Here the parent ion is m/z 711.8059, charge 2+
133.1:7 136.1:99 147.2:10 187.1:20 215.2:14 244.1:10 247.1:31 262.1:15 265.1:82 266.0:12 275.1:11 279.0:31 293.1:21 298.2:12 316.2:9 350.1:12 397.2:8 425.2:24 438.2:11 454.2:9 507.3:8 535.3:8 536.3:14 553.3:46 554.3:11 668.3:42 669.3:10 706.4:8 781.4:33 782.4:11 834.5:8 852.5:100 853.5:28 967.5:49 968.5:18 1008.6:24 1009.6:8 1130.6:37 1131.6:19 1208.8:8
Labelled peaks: imm. Y (136.1); y1 (147.2); y2-H2O (244.1); y2 (262.1); a2 (265.1); b2-H2O (275.1); b2 (293.1); y3 (425.2); b3-H2O (438.2); y4-H2O (535.3); y4-NH3 (536.3); y4 (553.3); y4 isotope (554.3); y5 (668.3); y5 isotope (669.3); y6 (781.4); y6 isotope (782.4); y7-H2O (834.5); y7 (852.5); y7 isotope (853.5); y8 (967.5); y8 isotope (968.5); y9 (1130.6); y9 isotope (1131.6)
Call: EYYDALDQYDK [0.99]
Formula: C64H87N13O24 | Monoisotopic mass: 1421.5987 Da | Error: -1.0 ppm | Cleavages seen: 9 of 10 | Protein match: Extracellular solute-binding protein family 1 (Ccel_0150, B8I4I4) | Neutral mass: 1421.597 Da | Order taken from the database: E1-Y2

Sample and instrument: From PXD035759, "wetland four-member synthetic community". Experimental condition: organism: Ruminiclostridium cellulolyticum + Desulfovibrio vulgaris + Methanospirillum hungatei + Methanosaeta concilii; strain: H10 + Hildenborough + JF-1 + GP6; material: cells (quad-culture cell pellet); medium: modified VM medium with 10 g/L cellulose. Proteolytic enzyme: trypsin. Which instrument and fragmentation? LTQ Orbitrap Elite and HCD. Fragment m/z values are accurate only to about 0.5.